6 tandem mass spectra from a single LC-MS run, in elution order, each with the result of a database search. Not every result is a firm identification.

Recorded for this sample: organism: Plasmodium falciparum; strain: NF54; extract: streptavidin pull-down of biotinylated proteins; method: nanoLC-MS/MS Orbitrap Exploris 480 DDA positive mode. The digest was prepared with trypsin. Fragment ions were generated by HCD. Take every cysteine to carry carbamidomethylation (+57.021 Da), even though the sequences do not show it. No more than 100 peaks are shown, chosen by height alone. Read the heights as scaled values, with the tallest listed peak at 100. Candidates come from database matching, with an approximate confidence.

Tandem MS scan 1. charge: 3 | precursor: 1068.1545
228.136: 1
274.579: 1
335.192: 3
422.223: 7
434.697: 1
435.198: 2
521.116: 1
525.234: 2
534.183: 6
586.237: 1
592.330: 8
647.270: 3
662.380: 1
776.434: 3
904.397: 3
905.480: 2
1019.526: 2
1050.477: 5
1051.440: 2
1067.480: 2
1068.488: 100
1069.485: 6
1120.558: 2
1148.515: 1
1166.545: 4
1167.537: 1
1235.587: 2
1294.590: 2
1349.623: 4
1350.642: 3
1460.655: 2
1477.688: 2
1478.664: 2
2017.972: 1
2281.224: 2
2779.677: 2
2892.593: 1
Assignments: 662.380 [y6], 776.434 [y7 +N], 905.480 [y8 +E], 1019.526 [y9 +N], 1120.558 [y10 +T], 1235.587 [y11 +D], 1349.623 [y12 +N], 1477.688 [y13 +Q], 904.397 [b9], 1166.545 [b11 +YV], 1294.590 [b12 +Q], 1460.655 [y13-17], 525.234 [b10-18^2], 1148.515 [b11-18]
Likeliest peptide: HSSSTTTTTYVQDTNTQNDTNENSSTIVR (fairly confident, 90%)

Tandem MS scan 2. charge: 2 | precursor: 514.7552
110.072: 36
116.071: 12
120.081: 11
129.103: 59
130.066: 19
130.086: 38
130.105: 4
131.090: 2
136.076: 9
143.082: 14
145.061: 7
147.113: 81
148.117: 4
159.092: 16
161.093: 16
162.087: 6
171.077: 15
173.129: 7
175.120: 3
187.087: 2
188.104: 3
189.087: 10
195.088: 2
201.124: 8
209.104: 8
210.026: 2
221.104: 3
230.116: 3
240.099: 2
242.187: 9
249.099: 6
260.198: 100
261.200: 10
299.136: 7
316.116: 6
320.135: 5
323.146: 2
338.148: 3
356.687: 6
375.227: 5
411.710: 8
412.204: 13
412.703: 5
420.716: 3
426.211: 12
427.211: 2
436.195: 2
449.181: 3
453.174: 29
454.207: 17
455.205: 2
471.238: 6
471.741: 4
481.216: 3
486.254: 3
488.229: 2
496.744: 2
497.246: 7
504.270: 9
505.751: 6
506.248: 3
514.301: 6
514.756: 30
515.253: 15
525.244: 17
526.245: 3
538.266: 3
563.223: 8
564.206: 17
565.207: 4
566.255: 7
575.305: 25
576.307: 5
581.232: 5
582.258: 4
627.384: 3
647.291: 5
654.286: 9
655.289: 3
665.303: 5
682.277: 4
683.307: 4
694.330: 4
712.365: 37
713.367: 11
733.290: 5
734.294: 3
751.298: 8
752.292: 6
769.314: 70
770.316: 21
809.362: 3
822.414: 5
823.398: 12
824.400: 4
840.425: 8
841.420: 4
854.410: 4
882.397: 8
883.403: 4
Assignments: 147.113 [y1 +K], 260.198 [y2 +I], 375.227 [y3 +D], 504.270 [y4 +E], 575.305 [y5 +A], 712.365 [y6 +H], 356.687 [y6^2], 840.425 [y7 +Q], 420.716 [y7^2], 471.238 [y8^2 +T], 189.087 [b2 +ST], 454.207 [b4 +QH], 525.244 [b5 +A], 654.286 [b6 +E], 769.314 [b7 +D], 882.397 [b8 +I], 129.103 [y1-18], 130.086 [y1-17], 242.187 [y2-18], 486.254 [y4-18], 822.414 [y7-18], 823.398 [y7-17], 411.710 [y7-18^2], 412.204 [y7-17^2], 171.077 [b2-18], 299.136 [b3-18], 436.195 [b4-18], 751.298 [b7-18], 752.292 [b7-17], 161.093 [a2], 426.211 [a4], 497.246 [a5], 505.751 [p-18^2], 514.756 [p^2], 209.104 [internal-HA], 230.116 [internal-TQ], 316.116 [internal-AED], 320.135 [internal-HAE-18], 338.148 [internal-HAE], 453.174 [internal-HAED], 110.072 [imm. H], 130.105 [y1-18 13C], 131.090 [y1-17 13C], 148.117 [y1 13C], 261.200 [y2 13C], 412.703 [y7-17^2 13C], 427.211 [a4 13C], 471.741 [y8^2 13C], 515.253 [p^2 13C], 526.245 [b5 13C], 576.307 [y5 13C], 655.289 [b6 13C], 713.367 [y6 13C], 770.316 [b7 13C], 824.400 [y7-17 13C], 883.403 [b8 13C]
Likeliest peptide: STQHAEDIK (confident, 99%)

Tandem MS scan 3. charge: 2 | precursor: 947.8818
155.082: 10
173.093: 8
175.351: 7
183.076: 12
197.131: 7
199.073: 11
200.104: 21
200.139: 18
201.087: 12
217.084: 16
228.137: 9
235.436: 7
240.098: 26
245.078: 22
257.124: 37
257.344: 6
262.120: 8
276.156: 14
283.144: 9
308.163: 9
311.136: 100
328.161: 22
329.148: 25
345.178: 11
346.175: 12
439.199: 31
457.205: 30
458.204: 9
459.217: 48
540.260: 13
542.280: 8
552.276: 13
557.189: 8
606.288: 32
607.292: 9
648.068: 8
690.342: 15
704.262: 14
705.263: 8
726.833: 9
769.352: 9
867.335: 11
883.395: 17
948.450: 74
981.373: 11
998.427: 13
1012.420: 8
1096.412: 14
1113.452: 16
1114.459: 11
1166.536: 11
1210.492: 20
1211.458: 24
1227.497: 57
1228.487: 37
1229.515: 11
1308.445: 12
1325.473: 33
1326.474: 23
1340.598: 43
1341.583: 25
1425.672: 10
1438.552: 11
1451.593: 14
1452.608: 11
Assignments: 276.156 [y2 +EK], 557.189 [y4 +NS(+79.97)], 704.262 [y5 +F], 867.335 [y6 +Y], 981.373 [y7 +N], 1096.412 [y8 +D], 1325.473 [y10 +ND], 1438.552 [y11 +I], 201.087 [b2 +EA], 329.148 [b3 +Q], 457.205 [b4 +Q], 345.178 [y3-98], 459.217 [y4-98], 606.288 [y5-98], 769.352 [y6-98], 883.395 [y7-98], 998.427 [y8-98], 1113.452 [y9-98], 1227.497 [y10-98], 1308.445 [y10-17], 183.076 [b2-18], 311.136 [b3-18], 439.199 [b4-18], 552.276 [b5-18], 173.093 [a2], 200.104 [internal-AQ], 200.139 [internal-IN-28], 228.137 [internal-IN], 257.124 [internal-QQ], 262.120 [internal-FN], 328.161 [internal-AQQ], 458.204 [b4 13C], 607.292 [y5-98 13C], 705.263 [y5 13C], 1114.459 [y9-98 13C], 1326.474 [y10 13C]
Likeliest peptide: EAQQINDDNYFNS(+79.97)EK (confident, 99%)

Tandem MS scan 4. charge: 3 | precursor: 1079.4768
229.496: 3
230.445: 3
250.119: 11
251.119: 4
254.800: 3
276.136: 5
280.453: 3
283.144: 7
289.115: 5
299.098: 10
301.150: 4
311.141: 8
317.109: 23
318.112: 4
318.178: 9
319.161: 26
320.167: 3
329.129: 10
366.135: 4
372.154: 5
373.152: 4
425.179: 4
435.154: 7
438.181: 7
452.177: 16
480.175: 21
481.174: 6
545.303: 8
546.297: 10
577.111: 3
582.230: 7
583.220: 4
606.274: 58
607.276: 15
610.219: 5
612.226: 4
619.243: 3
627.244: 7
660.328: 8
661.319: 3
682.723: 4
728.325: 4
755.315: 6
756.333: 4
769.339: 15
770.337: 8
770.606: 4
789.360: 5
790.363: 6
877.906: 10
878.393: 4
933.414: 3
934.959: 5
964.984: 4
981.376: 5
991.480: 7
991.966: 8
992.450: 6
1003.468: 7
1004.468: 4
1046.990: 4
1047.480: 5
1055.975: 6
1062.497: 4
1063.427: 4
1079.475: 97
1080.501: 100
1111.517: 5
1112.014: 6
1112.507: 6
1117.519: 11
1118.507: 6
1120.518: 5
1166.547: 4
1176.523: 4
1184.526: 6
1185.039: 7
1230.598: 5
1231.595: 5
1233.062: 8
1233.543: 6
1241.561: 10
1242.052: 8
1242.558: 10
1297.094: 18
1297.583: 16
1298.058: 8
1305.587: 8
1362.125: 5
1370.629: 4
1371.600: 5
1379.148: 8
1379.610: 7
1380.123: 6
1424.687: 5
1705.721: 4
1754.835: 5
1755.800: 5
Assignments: 319.161 [y3 +N(+0.98)GK], 546.297 [y5 +NI], 661.319 [y6 +D], 790.363 [y7 +E], 1003.468 [y9 +NV], 1117.519 [y10 +N], 1230.598 [y11 +I], 1424.687 [y13 +GH], 1754.835 [y16 +NES], 877.906 [y16^2], 991.480 [y18^2 +NI], 1055.975 [y19^2 +E], 1184.526 [y21^2 +EQ], 1241.561 [y22^2 +N], 1305.587 [y23^2 +Q], 1379.148 [y24^2 +F], 317.109 [b3 +DSN], 480.175 [b4 +Y], 627.244 [b5 +F], 755.315 [b6 +Q], 301.150 [y3-18], 1046.990 [y19-18^2], 1111.517 [y20-17^2], 1233.062 [y22-17^2], 1297.094 [y23-17^2], 1370.629 [y24-17^2], 299.098 [b3-18], 610.219 [b5-17], 981.376 [b8-17], 289.115 [a3], 452.177 [a4], 1079.475 [p^3], 276.136 [internal-FQ], 283.144 [internal-YF-28], 311.141 [internal-YF], 372.154 [internal-QNE], 318.112 [b3 13C], 320.167 [y3 13C], 481.174 [b4 13C], 1004.468 [y9 13C], 1112.014 [y20-17^2 13C], 1112.507 [y20-17^2 13C2], 1231.595 [y11 13C], 1242.052 [y22^2 13C], 1242.558 [y22^2 13C2]
Likeliest peptide: DSNYFQNEQENINESGHINNVEDNIN(+0.98)GK (tentative, 40%); alternatively DSNYFQNEQENINESGHINNVEDN(+0.98)INGK (doubtful, 30%)
The site of the modification is ambiguous.

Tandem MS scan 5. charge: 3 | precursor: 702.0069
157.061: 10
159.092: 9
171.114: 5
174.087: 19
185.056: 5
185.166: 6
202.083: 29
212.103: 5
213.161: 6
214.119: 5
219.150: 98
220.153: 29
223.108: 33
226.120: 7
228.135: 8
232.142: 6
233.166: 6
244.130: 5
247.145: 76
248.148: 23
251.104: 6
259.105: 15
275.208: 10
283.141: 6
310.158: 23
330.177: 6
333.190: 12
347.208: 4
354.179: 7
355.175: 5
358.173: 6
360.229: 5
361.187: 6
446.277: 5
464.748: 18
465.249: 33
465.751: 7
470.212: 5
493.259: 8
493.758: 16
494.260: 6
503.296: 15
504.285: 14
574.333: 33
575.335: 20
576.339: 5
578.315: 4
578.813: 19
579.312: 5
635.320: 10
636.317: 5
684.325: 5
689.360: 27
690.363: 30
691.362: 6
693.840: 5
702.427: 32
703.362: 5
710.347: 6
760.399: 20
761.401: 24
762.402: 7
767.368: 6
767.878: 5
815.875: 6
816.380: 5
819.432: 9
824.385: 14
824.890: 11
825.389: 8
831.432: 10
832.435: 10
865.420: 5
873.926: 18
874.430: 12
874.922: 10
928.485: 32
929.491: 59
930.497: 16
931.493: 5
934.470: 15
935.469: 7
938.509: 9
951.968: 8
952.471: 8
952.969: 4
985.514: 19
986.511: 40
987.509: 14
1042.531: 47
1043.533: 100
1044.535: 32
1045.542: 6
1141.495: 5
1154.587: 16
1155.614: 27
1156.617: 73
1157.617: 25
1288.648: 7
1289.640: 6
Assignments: 275.208 [y2 +KK], 504.285 [y4 +ND], 635.320 [y5 +M], 819.432 [y7 +AL], 934.470 [y8 +D], 1288.648 [y9 +K(+226.08)], 710.347 [y10^2 +M], 767.368 [y11^2 +N], 824.385 [y12^2 +N], 873.926 [y13^2 +V], 951.968 [y15^2 +GV], 202.083 [b2 +NS], 259.105 [b3 +G], 358.173 [b4 +V], 244.130 [y4-17^2], 815.875 [y12-17^2], 865.420 [y13-17^2], 185.056 [b2-17], 174.087 [a2], 330.177 [a4], 816.380 [y12-17^2 13C], 824.890 [y12^2 13C], 825.389 [y12^2 13C2], 874.430 [y13^2 13C], 935.469 [y8 13C], 952.471 [y15^2 13C], 952.969 [y15^2 13C2], 1289.640 [y9 13C]
Likeliest peptide: NSGVVNNMK(+226.08)DALMNDKK (fairly confident, 90%)

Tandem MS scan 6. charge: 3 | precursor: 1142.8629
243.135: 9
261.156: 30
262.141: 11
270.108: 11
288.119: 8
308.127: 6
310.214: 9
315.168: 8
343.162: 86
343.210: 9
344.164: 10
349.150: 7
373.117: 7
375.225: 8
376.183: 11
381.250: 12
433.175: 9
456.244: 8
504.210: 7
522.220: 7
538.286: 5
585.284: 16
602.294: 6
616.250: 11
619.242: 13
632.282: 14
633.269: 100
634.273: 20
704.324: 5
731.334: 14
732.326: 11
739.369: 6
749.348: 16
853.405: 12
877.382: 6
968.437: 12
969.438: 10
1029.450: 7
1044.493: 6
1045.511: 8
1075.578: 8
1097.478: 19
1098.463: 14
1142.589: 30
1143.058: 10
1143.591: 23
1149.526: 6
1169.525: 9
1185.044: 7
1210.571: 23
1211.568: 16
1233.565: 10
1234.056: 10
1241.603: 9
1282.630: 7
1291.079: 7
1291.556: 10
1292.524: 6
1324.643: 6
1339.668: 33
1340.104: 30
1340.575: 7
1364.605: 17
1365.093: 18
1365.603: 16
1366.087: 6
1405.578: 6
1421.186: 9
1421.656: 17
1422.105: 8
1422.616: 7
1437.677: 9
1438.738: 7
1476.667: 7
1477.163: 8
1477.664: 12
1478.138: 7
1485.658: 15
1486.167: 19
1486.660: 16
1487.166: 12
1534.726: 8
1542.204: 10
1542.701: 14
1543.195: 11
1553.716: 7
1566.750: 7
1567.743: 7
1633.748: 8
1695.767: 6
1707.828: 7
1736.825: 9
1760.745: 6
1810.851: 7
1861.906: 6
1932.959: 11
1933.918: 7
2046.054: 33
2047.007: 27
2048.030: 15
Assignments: 262.141 [y2 +DK], 375.225 [y3 +L], 538.286 [y4 +Y], 739.369 [y6 +SN], 853.405 [y7 +N], 968.437 [y8 +D], 1097.478 [y9 +E], 1210.571 [y10 +L], 1437.677 [y12 +NI], 1566.750 [y13 +E], 1233.565 [y20^2], 1291.079 [y21^2 +D], 1364.605 [y22^2 +F], 1485.658 [y24^2 +EL], 1542.204 [y25^2 +I], 343.162 [b3 +NDL], 456.244 [b4 +I], 585.284 [b5 +E], 1476.667 [y24-18^2], 315.168 [a3], 344.164 [b3 13C], 969.438 [y8 13C], 1211.568 [y10 13C], 1234.056 [y20^2 13C], 1477.163 [y24-18^2 13C], 1477.664 [y24-18^2 13C2], 1486.167 [y24^2 13C], 1486.660 [y24^2 13C2], 1487.166 [y24^2 13C3], 1542.701 [y25^2 13C], 1543.195 [y25^2 13C2], 1567.743 [y13 13C]
Likeliest peptide: NDLIELFDESYNYDKENILEDNSNYLDK picked at isotope +1 (confident, 99%)